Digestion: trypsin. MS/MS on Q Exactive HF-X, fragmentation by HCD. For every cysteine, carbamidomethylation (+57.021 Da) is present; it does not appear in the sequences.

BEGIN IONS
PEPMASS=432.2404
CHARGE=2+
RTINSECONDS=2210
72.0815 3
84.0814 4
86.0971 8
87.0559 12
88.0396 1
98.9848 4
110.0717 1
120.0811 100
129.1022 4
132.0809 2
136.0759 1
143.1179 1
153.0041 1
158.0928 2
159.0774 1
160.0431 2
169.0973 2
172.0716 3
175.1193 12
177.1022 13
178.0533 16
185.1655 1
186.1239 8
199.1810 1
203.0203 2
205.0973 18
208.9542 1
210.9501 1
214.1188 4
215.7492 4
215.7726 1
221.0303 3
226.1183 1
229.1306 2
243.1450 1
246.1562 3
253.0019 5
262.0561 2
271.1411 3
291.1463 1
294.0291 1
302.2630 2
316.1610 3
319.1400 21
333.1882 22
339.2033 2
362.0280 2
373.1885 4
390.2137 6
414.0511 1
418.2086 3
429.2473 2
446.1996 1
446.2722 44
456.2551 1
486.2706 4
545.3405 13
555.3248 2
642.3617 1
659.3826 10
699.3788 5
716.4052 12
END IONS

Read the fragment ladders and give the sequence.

A neutral mass of 862.466 Da follows from the precursor at m/z 432.2404 with charge 2+.

From the C-terminus, the y series, with water plus one proton (19.018) as its origin:
y1 175.1193: +156.1015 = R
y2 246.1562: +71.0369 = A
y3 333.1882: +87.0320 = S
y4 446.2722: +113.0840 = L/I
y5 545.3405: +99.0683 = V
y6 659.3826: +114.0421 = N
y7 716.4052: +57.0226 = G
The last y ion falls 147.07 short of MH+, which corresponds to F

The b series is read from the N-terminus and starts from a proton (1.007):
b2 205.0973: +204.0900 = possibly F + G
b3 319.1400: +114.0427 = N
b4 418.2086: +99.0686 = V

The peptide that matches is FGNVISAR, with a calculated mass of 862.466 Da. The ladders do not distinguish L from I.

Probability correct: 0.99
Peaks accounted for: imm. V (72.08), imm. L/I (86.10), imm. N (87.06), imm. F (120.08), y1-NH3 (158.09), internal SA (159.08), internal GN (172.07), y1 (175.12), a2 (177.10), internal NV-CO (186.12), b2 (205.10), internal NV (214.12), y2-NH3 (229.13), y2 (246.16), internal GNV (271.14), a3 (291.15), y3-NH3 (316.16), b3 (319.14), y3 (333.19), a4 (390.21), b4 (418.21), y4-NH3 (429.25), y4 (446.27), y5 (545.34), y6-NH3 (642.36), y6 (659.38), y7-NH3 (699.38), y7 (716.41)